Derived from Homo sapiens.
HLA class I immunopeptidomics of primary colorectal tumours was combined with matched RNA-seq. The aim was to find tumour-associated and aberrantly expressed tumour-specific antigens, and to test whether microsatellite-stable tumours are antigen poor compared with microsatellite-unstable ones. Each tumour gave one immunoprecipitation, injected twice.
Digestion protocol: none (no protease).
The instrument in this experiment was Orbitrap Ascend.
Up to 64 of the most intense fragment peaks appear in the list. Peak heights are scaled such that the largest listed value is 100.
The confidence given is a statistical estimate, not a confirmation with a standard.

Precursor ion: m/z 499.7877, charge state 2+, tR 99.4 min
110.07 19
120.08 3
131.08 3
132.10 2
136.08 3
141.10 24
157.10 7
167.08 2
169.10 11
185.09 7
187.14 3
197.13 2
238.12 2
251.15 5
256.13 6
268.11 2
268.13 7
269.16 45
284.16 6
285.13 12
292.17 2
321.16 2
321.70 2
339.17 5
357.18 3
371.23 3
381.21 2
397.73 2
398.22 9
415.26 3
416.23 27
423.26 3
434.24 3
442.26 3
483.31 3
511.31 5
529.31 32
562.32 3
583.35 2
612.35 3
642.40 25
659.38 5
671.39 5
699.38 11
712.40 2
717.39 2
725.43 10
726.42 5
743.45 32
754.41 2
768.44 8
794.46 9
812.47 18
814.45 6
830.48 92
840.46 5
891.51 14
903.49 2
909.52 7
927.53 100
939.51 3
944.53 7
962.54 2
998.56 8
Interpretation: APSTIIFHL (confidence 99%)
Calculated mass: 997.5597 Da
Mass error: +1.2 ppm
Cleavages seen: 8 of 8
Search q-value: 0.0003
Stretches of unproven order: none
Matched peaks:
imm H: 110.07
imm F: 120.08
y1: 132.10
a2: 141.10
int. PS-28: 157.10
int. PS-18: 167.08
b2: 169.10
int. PS: 185.09
b3-18: 238.12
y2-18: 251.15
b3: 256.13
y2: 269.16
int. FH: 285.13
y5^2: 321.70
b4-18: 339.17
b4: 357.18
y3-18: 398.22
int. STII: 415.26
y3: 416.23
b8^2: 434.24
y4-18: 511.31
y4: 529.31
b6: 583.35
y5: 642.40
int. PSTIIF: 659.38
b7-18: 712.40
y6-18: 725.43
y6: 743.45
y7-18: 812.47
y7: 830.48
y8-18: 909.52
y8: 927.53
precursor: 998.56